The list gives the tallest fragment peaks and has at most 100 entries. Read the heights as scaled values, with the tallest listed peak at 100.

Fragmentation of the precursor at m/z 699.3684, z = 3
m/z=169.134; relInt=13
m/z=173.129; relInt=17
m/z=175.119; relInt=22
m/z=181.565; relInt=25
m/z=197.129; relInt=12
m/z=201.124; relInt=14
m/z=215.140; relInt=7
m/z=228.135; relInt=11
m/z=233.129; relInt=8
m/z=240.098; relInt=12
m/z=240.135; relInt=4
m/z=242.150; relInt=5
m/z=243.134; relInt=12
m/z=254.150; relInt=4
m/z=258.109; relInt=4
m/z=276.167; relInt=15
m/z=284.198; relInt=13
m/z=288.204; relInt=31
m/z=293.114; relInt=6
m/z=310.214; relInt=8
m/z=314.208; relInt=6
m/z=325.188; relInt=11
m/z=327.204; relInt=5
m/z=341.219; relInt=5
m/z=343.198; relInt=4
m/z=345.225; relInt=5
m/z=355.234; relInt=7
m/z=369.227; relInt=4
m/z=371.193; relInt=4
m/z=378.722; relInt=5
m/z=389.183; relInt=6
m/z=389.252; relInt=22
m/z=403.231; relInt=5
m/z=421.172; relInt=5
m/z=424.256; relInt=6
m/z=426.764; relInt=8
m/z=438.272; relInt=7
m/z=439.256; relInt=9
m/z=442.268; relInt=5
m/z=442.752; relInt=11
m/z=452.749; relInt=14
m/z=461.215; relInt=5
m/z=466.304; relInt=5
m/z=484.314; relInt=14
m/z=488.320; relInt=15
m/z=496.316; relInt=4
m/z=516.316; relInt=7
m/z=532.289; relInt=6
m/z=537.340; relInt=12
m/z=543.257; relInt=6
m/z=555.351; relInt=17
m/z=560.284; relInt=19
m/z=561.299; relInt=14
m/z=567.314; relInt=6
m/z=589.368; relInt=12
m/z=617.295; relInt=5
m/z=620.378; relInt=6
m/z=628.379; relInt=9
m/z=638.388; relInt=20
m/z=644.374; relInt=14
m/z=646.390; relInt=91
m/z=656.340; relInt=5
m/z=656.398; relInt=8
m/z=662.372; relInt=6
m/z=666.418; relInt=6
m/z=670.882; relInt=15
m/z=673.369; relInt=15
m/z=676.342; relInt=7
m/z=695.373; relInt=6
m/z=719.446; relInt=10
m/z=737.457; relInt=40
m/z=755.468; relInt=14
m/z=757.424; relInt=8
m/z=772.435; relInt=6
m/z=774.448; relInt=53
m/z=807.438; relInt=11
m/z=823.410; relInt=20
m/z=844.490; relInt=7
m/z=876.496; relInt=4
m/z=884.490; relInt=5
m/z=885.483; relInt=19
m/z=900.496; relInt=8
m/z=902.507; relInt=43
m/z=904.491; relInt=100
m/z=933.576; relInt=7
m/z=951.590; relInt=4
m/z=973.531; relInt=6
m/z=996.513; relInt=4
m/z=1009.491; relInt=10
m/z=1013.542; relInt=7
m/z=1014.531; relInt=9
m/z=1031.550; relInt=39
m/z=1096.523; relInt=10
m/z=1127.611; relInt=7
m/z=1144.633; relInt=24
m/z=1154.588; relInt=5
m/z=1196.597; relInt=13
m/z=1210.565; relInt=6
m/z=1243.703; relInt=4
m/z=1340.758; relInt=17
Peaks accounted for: [(904.491, "y(7)"), (288.204, "y(2)"), (175.119, "y(1)"), (560.284, "b(5)"), (673.369, "b(6)"), (452.749, "y(7)++"), (644.374, "y(5)"), (1196.597, "y(9)"), (807.438, "y(6)"), (900.496, "b(8)"), (516.316, "y(4)"), (389.183, "int(PYQ)"), (532.289, "a(5)"), (543.257, "b(5)-NH3"), (772.435, "b(7)"), (403.231, "y(3)"), (461.215, "b(4)"), (341.219, "int(IVQ)"), (656.340, "b(6)-NH3"), (421.172, "int(QYE)"), (327.204, "int(NVI)"), (617.295, "int(PYQID)")]
Suggested sequence: FAQNVIVQYEPYQIDIR [99%]
Chemical formula: C97H146N24O28 | Intensity explained: 25% | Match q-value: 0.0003 | Protein: Epsin-5 (ENT5, Q03769) | Species: Saccharomyces cerevisiae | Measured neutral mass: 2095.083 Da | Order not fixed by the main ion series: F1-N4, Y9-E10
Probably mixed in: STNSWFDVTWR [z=2] - y(5) 676.342, y(6) 823.410, y(7) 1009.491, y(8) 1096.523, y(9) 1210.565

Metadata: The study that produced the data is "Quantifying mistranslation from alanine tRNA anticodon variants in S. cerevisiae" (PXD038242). Biological source: Saccharomyces cerevisiae. Conditions of this sample: material: cells; medium: medium lacking leucine and uracil. The proteins underwent trypsin digestion. Instrument = Orbitrap Eclipse; fragmentation = HCD.